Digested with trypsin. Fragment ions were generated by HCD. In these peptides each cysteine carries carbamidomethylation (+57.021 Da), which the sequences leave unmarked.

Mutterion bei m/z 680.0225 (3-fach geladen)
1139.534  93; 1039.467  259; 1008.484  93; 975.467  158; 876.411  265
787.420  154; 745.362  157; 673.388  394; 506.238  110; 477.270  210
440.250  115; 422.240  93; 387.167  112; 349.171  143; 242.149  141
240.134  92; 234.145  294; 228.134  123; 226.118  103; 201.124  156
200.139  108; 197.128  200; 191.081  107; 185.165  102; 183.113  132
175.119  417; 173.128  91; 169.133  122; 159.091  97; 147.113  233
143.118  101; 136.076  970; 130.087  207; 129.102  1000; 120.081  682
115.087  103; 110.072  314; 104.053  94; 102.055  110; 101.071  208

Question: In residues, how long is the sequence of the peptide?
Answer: A total of 18 residues.

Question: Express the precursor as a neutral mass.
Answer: Using (m/z − 1.00728) × 3, the mass is 2037.046 Da.

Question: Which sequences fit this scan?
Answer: M(ox)GVGRLDMYVLNPVKDSK
Estimated confidence: high, 95%
Also possible: none in contention

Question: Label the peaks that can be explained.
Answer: 104.053 -> immonium M, 129.102 -> y1-H2O, 130.087 -> y1-NH3, 136.076 -> immonium Y, 147.113 -> y1, 234.145 -> y2, 240.134 -> b3-CH4SO, 349.171 -> y3, 440.250 -> internal PVKD, 477.270 -> y4, 673.388 -> y6, 745.362 -> b7, 787.420 -> y7, 876.411 -> b8, 975.467 -> b9-CH4SO, 1039.467 -> b9

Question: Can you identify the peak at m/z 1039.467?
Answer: m/z 1039.467 is labelled b9, which refers to the first 9 residues (MGVGRLDMY), charge 1+.

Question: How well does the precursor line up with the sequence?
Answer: Theoretical m/z 680.0202; mass error +3.4 ppm.